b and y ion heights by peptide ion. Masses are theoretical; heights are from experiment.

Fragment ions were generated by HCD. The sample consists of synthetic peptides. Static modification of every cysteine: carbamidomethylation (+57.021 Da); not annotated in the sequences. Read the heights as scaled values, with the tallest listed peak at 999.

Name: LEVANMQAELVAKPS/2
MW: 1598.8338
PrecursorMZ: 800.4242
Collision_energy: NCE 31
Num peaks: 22
203.1026 889 y2
243.1339 999 b2
331.1976 260 y3
342.2024 290 b3
402.2347 200 y4
413.2395 170 b4
501.3031 130 y5
527.2824 30 b5
614.3872 70 y6
658.3229 80 b6
743.4298 60 y7
786.3815 90 b7
814.4669 140 y8
857.4186 130 b8
942.5255 140 y9
986.4612 50 b9
1073.5659 70 y10
1099.5452 40 b10
1187.6089 120 y11
1198.6136 30 b11
1258.6460 110 y12
1357.7144 60 y13

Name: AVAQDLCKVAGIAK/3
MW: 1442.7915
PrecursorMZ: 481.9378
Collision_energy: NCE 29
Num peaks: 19
147.1128 80 y1
171.1128 210 b2
218.1499 120 y2
242.1499 20 b3
388.2554 50 y4
423.7469 20 y8^2
459.2926 80 y5
480.2890 50 y9^2
537.8024 130 y10^2
558.3610 60 y6
601.8317 120 y11^2
637.3503 999 y12^2
686.4559 60 y7
686.8845 60 y13^2
846.4866 90 y8
886.4451 20 b8
959.5707 40 y9
1056.5507 40 b10
1074.5975 100 y10

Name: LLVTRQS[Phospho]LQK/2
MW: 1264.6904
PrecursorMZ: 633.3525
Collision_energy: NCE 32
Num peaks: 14
147.1128 719 y1
227.1754 999 b2
275.1714 170 y2
326.2438 100 b3
388.2554 130 y3
520.2684 230 y8^2
555.2538 110 y4
576.8105 120 y9^2
583.3926 220 b5
711.4512 140 b6
839.4135 70 y6
940.4612 170 y7
1039.5295 320 y8
1119.5922 170 b9

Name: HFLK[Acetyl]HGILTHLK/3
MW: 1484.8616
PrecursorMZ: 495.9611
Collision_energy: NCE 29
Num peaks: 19
147.1128 999 y1
260.1969 410 y2
285.1346 350 b2
353.1952 879 b5^2
381.7059 999 b6^2
397.2558 120 y3
398.2187 100 b3
438.2480 539 b7^2
459.7796 120 y8^2
494.7900 130 b8^2
545.3138 330 b9^2
568.3242 450 b4
611.3875 539 y5
613.8433 609 b10^2
670.3853 280 b11^2
674.9086 899 y11^2
724.4716 150 y6
781.4930 959 y7
1089.6204 130 b9

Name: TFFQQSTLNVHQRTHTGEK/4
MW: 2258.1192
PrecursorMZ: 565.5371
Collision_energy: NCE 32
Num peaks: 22
147.1128 400 y1
249.1234 799 b2
333.1768 143 y3
396.1918 86 b3
414.7198 57 y7^2
434.2245 228 y4
473.9199 57 y12^3
478.7491 57 y8^2
536.6132 200 y14^3
547.2785 571 y9^2
571.2834 57 y5
596.8127 285 y10^2
652.3090 86 b5
653.8342 685 y11^2
672.3311 86 y6
710.3762 657 y12^2
716.3544 86 b12^2
760.9000 485 y13^2
804.4161 999 y14^2
868.4454 970 y15^2
956.4908 114 y8
1093.5497 143 y9

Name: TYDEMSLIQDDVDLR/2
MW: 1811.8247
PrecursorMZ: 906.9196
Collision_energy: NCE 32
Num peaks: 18
175.1190 230 y1
265.1183 180 b2
288.2030 799 y2
380.1452 400 b3
403.2299 90 y3
502.2984 200 y4
509.1878 250 b4
617.3253 260 y5
640.2283 70 b5
732.3522 250 y6
840.3444 70 b7
860.4108 679 y7
973.4949 999 y8
1086.5790 420 y9
1173.6110 749 y10
1304.6515 250 y11
1433.6941 80 y12
1548.7211 200 y13

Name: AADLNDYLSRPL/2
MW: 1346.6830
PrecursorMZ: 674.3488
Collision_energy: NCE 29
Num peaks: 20
132.1019 90 y1
143.0815 260 b2
229.1547 529 y2
258.1085 939 b3
371.1925 120 b4
385.2558 200 y3
472.2878 609 y4
485.2354 70 b5
489.2562 20 y8^2
545.7982 20 y9^2
585.3719 549 y5
600.2624 80 b6
748.4352 569 y6
763.3257 40 b7
863.4622 549 y7
977.5051 999 y8
1090.5891 150 y9
1119.5430 240 b10
1205.6161 180 y10
1276.6532 20 y11

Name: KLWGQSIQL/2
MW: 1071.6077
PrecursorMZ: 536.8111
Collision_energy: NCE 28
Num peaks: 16
132.1019 300 y1
242.1863 90 b2
260.1605 380 y2
307.1765 10 b5^2
350.6925 80 b6^2
373.2445 20 y3
407.2345 40 b7^2
428.2656 170 b3
460.2766 20 y4
471.2638 60 b8^2
485.2871 30 b4
613.3456 230 b5
700.3777 649 b6
813.4617 999 b7
831.4359 50 y7
941.5203 400 b8

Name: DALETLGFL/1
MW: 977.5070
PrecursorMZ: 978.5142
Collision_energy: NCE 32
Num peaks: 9
187.0713 333 b2
279.1703 200 y2
300.1554 999 b3
336.1918 155 y3
429.1980 433 b4
530.2457 477 b5
550.3235 111 y5
643.3297 144 b6
700.3512 211 b7

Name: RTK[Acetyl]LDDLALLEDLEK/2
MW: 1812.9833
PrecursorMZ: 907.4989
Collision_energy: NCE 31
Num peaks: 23
147.1128 470 y1
276.1554 430 y2
389.2395 360 y3
442.7455 70 b7^2
478.2640 370 b8^2
504.2664 320 y4
534.8060 330 b9^2
591.3481 90 b10^2
633.3090 290 y5
656.3726 260 b5
746.3931 210 y6
771.3995 619 b6
859.4771 80 y7
884.4836 260 b7
955.5208 979 b8
1043.5983 90 y9
1068.6047 999 b9
1158.6252 50 y10
1181.6888 370 b10
1310.7314 360 b11
1425.7584 979 b12
1538.8424 250 b13
1667.8850 240 b14

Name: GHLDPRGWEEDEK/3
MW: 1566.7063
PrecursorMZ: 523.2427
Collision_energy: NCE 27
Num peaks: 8
147.1128 20 y1
195.0876 100 b2
276.1554 80 y2
308.1717 30 b3
423.1987 390 b4
573.2647 999 y9^2
646.7864 70 b11^2
687.3203 50 y11^2

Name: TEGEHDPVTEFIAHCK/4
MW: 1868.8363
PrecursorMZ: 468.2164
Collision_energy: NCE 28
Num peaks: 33
147.1128 110 y1
222.6048 60 y3^2
231.0975 470 b2
258.1234 80 y4^2
277.6139 60 b5^2
307.1435 310 y2
314.6654 110 y5^2
335.1274 220 b6^2
383.6537 20 b7^2
388.1996 180 y6^2
401.2060 410 y10^3
433.1880 100 b8^2
444.2024 370 y3
452.7209 80 y7^2
483.7118 60 b9^2
485.2346 120 y12^3
503.2448 280 y8^2
515.2395 999 y4
547.2560 689 y14^3
552.7789 20 y9^2
554.2205 20 b5
590.2701 170 y15^3
601.3054 400 y10^2
628.3235 440 y5
658.8188 90 y11^2
669.2474 120 b6
727.3483 50 y12^2
766.3002 20 b7
775.3920 410 y6
865.3687 230 b8
904.4346 140 y7
1005.4822 220 y8
1095.4589 110 b10